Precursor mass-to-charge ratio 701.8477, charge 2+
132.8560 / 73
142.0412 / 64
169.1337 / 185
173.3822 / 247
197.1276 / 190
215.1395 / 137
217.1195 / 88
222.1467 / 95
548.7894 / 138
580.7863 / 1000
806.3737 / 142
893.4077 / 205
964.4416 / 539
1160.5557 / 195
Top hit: EIPVASGDPM[+15.9949]AATK
Estimated probability: 85%
PTMs: oxidation on M10
Calculated monoisotopic mass: 1401.6810 Da
Mass error: -0.1 ppm
Matched intensity: 83%
Specificity: one end was not made by the enzyme
Stretches of unproven order: E1-I2, P3-V4, G7-K14
Fragment matches: 580.7863 (y12++), 964.4416 (y10), 893.4077 (y9), 1160.5557 (y12), 197.1276 (int PV), 169.1337 (int PV-CO), 806.3737 (y8), 548.7894 (y12-CH4SO++), 215.1395 (a2)

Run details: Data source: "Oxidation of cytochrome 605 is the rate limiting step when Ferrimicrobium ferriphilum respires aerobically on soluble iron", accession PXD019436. Material from Ferrimicrobium acidiphilum DSM 19497 was analysed. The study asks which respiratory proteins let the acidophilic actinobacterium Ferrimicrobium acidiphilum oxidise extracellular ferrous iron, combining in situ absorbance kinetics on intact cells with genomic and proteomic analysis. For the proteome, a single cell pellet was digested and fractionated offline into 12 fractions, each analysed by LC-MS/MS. Sample conditions: strain: DSM 19497; material: cells. Proteins were proteolysed with trypsin. The measurements used Orbitrap Fusion as the mass spectrometer and HCD for fragmentation.